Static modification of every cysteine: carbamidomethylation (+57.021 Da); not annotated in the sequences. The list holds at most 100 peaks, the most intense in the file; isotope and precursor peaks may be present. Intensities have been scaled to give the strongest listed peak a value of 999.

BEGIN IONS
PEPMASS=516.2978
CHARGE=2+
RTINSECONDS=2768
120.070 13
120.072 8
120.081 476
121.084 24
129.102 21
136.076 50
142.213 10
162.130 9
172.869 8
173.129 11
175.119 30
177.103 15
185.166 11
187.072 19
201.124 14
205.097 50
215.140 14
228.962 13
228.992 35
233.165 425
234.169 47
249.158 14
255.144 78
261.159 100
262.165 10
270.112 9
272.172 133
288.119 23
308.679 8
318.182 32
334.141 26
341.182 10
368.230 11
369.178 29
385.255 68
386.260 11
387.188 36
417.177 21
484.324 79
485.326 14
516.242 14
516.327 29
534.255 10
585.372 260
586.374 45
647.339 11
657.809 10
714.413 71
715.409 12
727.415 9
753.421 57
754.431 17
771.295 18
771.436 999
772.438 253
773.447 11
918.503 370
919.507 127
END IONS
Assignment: IFGESLLPR
Confidence: 99%
Runners-up: none found
Molecular formula: C48H78N12O13
Monoisotopic mass: 1030.5811 Da
Mass error: -0.1 ppm
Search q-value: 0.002
Order not fixed by the main ion series: none
Fragment matches:
| m/z | ion |
|---|---|
| 120.08 | imm(F) |
| 121.08 | imm(F) isotope |
| 173.13 | internal SL-28 |
| 175.12 | y(1) |
| 177.10 | internal FG-28 |
| 187.07 | internal GE |
| 201.12 | internal SL |
| 205.10 | internal FG |
| 233.17 | a(2) |
| 234.17 | a(2) isotope |
| 255.14 | y(2)-17 |
| 261.16 | b(2) |
| 262.17 | b(2) isotope |
| 272.17 | y(2) |
| 318.18 | b(3) |
| 334.14 | internal FGE |
| 368.23 | y(3)-17 |
| 385.26 | y(3) |
| 386.26 | y(3) isotope |
| 387.19 | internal GESL |
| 534.26 | b(5) |
| 585.37 | y(5) |
| 586.37 | y(5) isotope |
| 647.34 | b(6) |
| 714.41 | y(6) |
| 753.42 | y(7)-18 |
| 754.43 | y(7)-18 isotope |
| 771.44 | y(7) |
| 772.44 | y(7) isotope |
| 773.45 | y(7) 2nd isotope |
| 918.50 | y(8) |
| 919.51 | y(8) isotope |

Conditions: The sample: organism: Metallosphaera javensis and Candidatus Micrarchaeota ARM-1; material: whole cells; treatment: co-culture with symbiont ARM-1. For digestion, trypsin was used. Instrument: Orbitrap Exploris 480, HCD.